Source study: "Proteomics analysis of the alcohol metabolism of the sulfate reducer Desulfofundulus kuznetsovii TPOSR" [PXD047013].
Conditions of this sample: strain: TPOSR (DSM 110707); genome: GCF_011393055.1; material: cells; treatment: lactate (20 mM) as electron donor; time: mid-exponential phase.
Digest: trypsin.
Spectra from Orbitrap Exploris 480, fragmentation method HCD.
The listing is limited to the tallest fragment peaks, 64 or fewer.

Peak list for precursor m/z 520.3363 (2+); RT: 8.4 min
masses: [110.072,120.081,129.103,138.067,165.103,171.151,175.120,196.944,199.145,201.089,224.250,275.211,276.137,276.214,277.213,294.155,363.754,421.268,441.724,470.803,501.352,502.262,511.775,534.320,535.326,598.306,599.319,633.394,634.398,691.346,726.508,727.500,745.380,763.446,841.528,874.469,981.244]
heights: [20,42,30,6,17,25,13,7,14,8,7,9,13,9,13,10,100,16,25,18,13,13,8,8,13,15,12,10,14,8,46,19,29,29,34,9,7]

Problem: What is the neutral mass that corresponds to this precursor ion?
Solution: By the relation M = (m/z − 1.00728) × 2, M is 1038.658 Da.

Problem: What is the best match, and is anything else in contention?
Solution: VVDPKVVKR
Posterior probability: 0.99

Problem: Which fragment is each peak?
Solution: a2+ = 171.15, y1+ = 175.12, b2+ = 199.15, y6++ = 363.75, y7++ = 421.27, y8++ = 470.80, y4+ = 501.35, y6+ = 726.51, y7+ = 841.53

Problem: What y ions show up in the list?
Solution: y1, y4, y6, y7 and y8.

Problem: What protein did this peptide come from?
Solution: Carbon monoxide dehydrogenase (SAMN02745219_00985, A0A1M6DNM0, Desulfofundulus thermosubterraneus), residues 19 to 27.